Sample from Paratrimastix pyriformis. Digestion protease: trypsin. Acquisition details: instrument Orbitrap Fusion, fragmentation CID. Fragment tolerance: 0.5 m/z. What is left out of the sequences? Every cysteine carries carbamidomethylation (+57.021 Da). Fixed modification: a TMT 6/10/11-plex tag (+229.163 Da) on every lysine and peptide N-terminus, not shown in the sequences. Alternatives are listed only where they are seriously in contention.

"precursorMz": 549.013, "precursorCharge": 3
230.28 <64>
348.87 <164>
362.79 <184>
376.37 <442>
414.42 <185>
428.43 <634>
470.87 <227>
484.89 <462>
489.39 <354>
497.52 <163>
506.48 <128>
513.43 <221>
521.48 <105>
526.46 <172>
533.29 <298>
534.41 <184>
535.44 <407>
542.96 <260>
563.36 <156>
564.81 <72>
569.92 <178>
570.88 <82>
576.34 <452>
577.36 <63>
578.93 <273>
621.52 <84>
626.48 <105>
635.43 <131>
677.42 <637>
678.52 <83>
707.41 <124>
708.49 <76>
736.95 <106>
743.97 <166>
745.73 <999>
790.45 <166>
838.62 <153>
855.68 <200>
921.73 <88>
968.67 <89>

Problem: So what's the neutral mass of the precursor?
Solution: The calculation (m/z − 1.00728) × 3 returns 1644.017 Da.

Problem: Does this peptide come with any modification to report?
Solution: No, nothing to report.

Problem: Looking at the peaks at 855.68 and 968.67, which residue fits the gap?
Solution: The match is leucine or isoleucine (L/I): gap 112.99, residue mass 113.08.

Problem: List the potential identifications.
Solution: RQPLMITSIK (99%)

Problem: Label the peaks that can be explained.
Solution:
b4^2+: 362.79
y1: 376.37
b5^2+: 428.43
b6^2+: 484.89
y2: 489.39
b7-H2O^2+: 526.46
b7^2+: 535.44
b8-H2O^2+: 569.92
y3: 576.34
y3 isotope: 577.36
b8^2+: 578.93
y9-H2O^2+: 621.52
b9-H2O^2+: 626.48
b9^2+: 635.43
y4: 677.42
y4 isotope: 678.52
b4-NH3: 707.41
y5: 790.45
b5: 855.68
y6: 921.73
b6: 968.67

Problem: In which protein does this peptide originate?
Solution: Narbonolide/10-deoxymethynolide synthase PikA1 (PAPYR_8948, A0ABQ8U9J5), residues 8258 to 8267.

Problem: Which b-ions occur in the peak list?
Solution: b4, b5, b6, b7, b8 and b9.